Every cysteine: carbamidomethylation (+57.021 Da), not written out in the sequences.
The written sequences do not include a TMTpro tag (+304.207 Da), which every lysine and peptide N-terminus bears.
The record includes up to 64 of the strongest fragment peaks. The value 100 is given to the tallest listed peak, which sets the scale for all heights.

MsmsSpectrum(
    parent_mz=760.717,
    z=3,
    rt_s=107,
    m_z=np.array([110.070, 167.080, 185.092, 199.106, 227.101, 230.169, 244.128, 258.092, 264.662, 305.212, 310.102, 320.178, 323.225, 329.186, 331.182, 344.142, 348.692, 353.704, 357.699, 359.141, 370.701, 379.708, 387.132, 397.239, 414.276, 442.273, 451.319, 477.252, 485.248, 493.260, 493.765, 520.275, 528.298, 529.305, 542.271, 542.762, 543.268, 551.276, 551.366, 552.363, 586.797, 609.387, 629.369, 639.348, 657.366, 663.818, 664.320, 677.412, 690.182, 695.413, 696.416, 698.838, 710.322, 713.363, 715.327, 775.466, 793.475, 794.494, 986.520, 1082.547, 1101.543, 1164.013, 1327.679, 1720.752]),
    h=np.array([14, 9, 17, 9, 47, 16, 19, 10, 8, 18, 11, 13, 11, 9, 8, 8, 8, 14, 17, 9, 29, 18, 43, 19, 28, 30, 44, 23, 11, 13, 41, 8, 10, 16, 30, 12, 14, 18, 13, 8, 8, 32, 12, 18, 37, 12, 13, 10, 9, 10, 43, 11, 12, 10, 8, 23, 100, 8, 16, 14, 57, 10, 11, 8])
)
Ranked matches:
1. HSQTIDDPQ[Deamidated]CPSGTK, high, 99%
PTMs: deamidation on Q9
Calculated monoisotopic mass: 2279.1349 Da
Explained intensity: 76%
Bond coverage: 13 of 14
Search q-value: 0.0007
Taxon: Homo sapiens
Observed mass: 2279.129 Da
Order not fixed by the main ion series: I5-D6
Assignments: 451.319 is y1 | 552.363 is y2 | 609.387 is y3 | 696.416 is y4 | 793.475 is y5 | 397.239 is y5 2+ | 477.252 is y6 2+ | 1082.547 is y7 | 442.273 is b1 | 529.305 is b2 | 657.366 is b3 | 329.186 is b3 2+ | 379.708 is b4 2+ | 986.520 is b6 | 493.765 is b6 2+ | 1101.543 is b7 | 551.276 is b7 2+ | 664.320 is b9 2+ | 775.466 is y5-H2O | 639.348 is b3-H2O | 320.178 is b3-H2O 2+ | 370.701 is b4-H2O 2+ | 485.248 is b6-NH3 2+ | 542.271 is b7-H2O 2+ | 542.762 is b7-NH3 2+ | 414.276 is a1 | 629.369 is a3 | 167.080 is internal-PS-H2O | 185.092 is internal-PS | 199.106 is internal-PQ[Deamidated]-CO | 227.101 is internal-PQ[Deamidated] | 258.092 is internal-CP | 344.142 is internal-IDD | 387.132 is internal-PQ[Deamidated]C | 110.070 is immonium H | 305.212 is whole tag | 543.268 is b7-NH3 2+ isotope

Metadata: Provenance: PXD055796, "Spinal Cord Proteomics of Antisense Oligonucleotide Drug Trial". This one is from Homo sapiens. Conditions of this sample: run type: fraction series; material: spinal cord tissue; extract: high-pH reversed-phase peptide fraction; fraction: 49. The protease used was trypsin. MS2 spectra: HCD, acquired on Orbitrap Astral.